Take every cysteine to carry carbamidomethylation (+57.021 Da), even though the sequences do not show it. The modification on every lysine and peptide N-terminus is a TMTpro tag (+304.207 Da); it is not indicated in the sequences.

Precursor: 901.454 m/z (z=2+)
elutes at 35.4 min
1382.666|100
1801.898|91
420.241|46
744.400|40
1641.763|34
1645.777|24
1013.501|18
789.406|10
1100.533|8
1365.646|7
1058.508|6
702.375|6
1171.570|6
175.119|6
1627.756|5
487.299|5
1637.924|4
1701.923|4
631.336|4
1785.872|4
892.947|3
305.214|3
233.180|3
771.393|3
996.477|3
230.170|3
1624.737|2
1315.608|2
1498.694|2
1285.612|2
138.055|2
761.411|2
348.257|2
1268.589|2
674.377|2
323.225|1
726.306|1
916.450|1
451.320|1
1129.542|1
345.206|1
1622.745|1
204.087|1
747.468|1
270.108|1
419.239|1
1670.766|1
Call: DPNASPGDAGEQAIR
Probability: 99%
PTMs: only the fixed ones | Molecular formula: C68[13C]7H121N21[15N]2O28 | From protein: Vinculin (Vcl, P85972) | Residues: 286-300 | Organism: Rattus norvegicus | Precursor neutral mass: 1800.893 Da | Residues the ladder does not order: G7-D8, G10-E11, Q12-I14
Labelled peaks:
  175.119 y1+
  487.299 y4+
  744.400 y7+
  916.450 y9+
  1013.501 y10+
  1100.533 y11+
  1171.570 y12+
  1285.612 y13+
  1382.666 y14+
  420.241 b1+
  631.336 b3+
  702.375 b4+
  789.406 b5+
  1058.508 b8+
  1129.542 b9+
  1315.608 b11+
  996.477 y10-NH3+
  1268.589 y13-NH3+
  1365.646 y14-NH3+
  771.393 b5-H2O+
  674.377 a4+
  761.411 a5+
  892.947 parent-NH3++
  1801.898 parent+
  270.108 int. PGD
  305.214 whole tag

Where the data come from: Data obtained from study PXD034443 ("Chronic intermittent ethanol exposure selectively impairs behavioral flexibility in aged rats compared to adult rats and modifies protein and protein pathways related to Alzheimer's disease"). The sample originates from Rattus norvegicus. Conditions of this sample: material: hippocampus; time: aged (70 weeks old at start); tmt mix: ethanol gavage and water gavage rats; fraction: 4. The peptides result from digestion with trypsin. Spectra were acquired on Q Exactive HF.